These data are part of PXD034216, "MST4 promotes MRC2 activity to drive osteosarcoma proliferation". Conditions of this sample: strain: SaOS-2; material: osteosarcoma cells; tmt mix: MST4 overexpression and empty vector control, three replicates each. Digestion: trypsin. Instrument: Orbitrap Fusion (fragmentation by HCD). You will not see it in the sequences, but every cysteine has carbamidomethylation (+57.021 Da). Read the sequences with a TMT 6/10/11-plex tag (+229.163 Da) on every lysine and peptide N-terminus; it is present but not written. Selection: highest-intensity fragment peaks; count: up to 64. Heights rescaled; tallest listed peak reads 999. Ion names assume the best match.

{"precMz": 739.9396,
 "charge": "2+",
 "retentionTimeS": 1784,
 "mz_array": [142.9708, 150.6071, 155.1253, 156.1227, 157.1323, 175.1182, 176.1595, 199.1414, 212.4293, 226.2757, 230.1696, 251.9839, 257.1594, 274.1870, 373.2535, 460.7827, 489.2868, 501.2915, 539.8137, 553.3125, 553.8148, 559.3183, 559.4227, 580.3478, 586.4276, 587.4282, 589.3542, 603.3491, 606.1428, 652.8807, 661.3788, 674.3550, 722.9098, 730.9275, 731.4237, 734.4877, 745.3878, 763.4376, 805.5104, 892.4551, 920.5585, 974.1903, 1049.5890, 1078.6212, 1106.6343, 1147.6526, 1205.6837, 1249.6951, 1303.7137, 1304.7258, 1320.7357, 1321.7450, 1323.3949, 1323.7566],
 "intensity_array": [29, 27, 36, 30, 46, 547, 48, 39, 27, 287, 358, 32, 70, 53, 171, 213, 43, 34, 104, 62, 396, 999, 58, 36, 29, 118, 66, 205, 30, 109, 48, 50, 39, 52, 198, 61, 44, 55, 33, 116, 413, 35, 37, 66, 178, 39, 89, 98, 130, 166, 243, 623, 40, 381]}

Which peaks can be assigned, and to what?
{"175.1182": "y1", "274.1870": "y2", "373.2535": "y3", "559.3183": "y5", "674.3550": "y6", "745.3878": "y7", "892.4551": "y8", "587.4282": "b1", "734.4877": "b2", "920.5585": "b4", "460.7827": "b4^2+", "489.2868": "b5^2+", "1106.6343": "b6", "553.8148": "b6^2+", "1205.6837": "b7", "603.3491": "b7^2+", "652.8807": "b8^2+", "257.1594": "y2-17", "559.4227": "a1", "1078.6212": "a6", "730.9275": "parent-18^2+", "731.4237": "parent-17^2+", "230.1696": "intact tag"}

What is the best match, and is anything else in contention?
KFADGEVVR (99%)

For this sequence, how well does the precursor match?
The calculated m/z is 739.9402, so the error is -0.8 ppm.

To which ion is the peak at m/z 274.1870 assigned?
Peak m/z 274.1870 -> y2: the last 2 residues (VR), charge 1+.

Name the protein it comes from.
Delta(14)-sterol reductase LBR (LBR, Q14739), residues 5 to 13.

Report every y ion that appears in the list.
y1, y2, y3, y5, y6, y7 and y8.